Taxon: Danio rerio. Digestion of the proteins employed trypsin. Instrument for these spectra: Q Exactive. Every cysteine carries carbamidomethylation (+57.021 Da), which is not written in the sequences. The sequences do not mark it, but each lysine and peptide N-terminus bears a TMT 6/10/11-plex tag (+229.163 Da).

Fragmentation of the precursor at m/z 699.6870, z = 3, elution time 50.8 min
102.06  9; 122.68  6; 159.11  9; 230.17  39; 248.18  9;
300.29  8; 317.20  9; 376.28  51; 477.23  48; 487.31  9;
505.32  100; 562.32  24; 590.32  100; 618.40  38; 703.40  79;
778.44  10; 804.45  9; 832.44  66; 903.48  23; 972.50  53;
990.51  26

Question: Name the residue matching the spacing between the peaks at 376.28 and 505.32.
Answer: gap=129.04; residue=glutamate (E); residue mass=129.04

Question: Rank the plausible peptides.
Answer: SCILEASVDDCIEK
Confidence: high, 99%

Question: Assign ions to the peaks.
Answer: immonium E at 102.06, intact tag at 230.17, b1 at 317.20, y1 at 376.28, b2 at 477.23, y2-H2O at 487.31, y2 at 505.32, a3 at 562.32, b3 at 590.32, y3 at 618.40, b4 at 703.40, y4 at 778.44, a5 at 804.45, b5 at 832.44, b6 at 903.48, b7-H2O at 972.50, b7 at 990.51

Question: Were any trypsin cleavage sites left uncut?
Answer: There are none.